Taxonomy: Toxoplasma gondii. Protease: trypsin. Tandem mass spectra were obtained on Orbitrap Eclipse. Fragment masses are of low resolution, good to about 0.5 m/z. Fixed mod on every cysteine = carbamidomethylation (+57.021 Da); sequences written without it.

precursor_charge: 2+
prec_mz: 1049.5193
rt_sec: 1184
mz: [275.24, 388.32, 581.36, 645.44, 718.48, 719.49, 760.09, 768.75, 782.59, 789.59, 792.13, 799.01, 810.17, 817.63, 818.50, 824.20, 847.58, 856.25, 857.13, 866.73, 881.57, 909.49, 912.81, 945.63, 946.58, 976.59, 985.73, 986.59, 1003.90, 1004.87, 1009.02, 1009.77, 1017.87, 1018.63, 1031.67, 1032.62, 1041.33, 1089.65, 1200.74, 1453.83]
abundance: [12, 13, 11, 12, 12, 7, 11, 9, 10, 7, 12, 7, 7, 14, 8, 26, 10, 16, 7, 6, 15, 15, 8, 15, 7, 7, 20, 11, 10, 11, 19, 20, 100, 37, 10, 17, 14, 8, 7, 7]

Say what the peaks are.
275.24 (y3); 388.32 (y4); 847.58 (y8); 1032.62 (y10); 1089.65 (y11); 1453.83 (y14); 645.44 (b5); 782.59 (b6); 881.57 (b7); 1009.77 (b8); 792.13 (b14++); 856.25 (b15++); 912.81 (b16++); 1200.74 (y12-NH3)

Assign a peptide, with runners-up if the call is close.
{"M[+15.9949]REIVHVQGGQCGNQIGAK": "99%"}

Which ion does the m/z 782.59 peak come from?
For m/z 782.59, the assignment is b6: the first 6 residues (MREIVH), charge 1+.

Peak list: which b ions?
b5, b6, b7, b8, b14, b15 and b16.

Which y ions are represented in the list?
y3, y4, y8, y10, y11 and y14.